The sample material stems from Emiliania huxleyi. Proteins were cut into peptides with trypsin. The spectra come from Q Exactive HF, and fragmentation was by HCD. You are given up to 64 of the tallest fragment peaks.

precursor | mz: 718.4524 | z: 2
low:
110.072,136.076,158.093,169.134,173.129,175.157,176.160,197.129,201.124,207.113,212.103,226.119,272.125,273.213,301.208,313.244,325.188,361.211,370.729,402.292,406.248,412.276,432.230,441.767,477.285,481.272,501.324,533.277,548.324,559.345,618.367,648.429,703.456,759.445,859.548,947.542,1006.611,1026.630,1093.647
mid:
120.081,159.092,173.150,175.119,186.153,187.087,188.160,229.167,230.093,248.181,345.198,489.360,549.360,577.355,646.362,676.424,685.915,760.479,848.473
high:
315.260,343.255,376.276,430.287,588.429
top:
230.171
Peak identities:
m/z 376.276: y1
m/z 489.360: y2
m/z 588.429: y3
m/z 703.456: y4
m/z 760.479: y5
m/z 859.548: y6
m/z 1006.611: y7
m/z 1093.647: y8
m/z 343.255: b1
m/z 430.287: b2
m/z 577.355: b3
m/z 676.424: b4
m/z 848.473: b6
m/z 947.542: b7
m/z 412.276: b2-H2O
m/z 559.345: b3-H2O
m/z 315.260: a1
m/z 402.292: a2
m/z 549.360: a3
m/z 648.429: a4
m/z 272.125: internal VGD
m/z 120.081: immonium F
m/z 230.171: whole tag
Best hit: (+229.16)-ISFVGDVLK(+229.16)
Probability: 0.99
Could also be: none
Monoisotopic mass: 1434.8852 Da | Explained intensity: 65% | Protein match: Uroporphyrinogen decarboxylase (UROD1, R1G0H9) | Residues: 150-158 | Organism: Emiliania huxleyi | Measured neutral mass: 1434.890 Da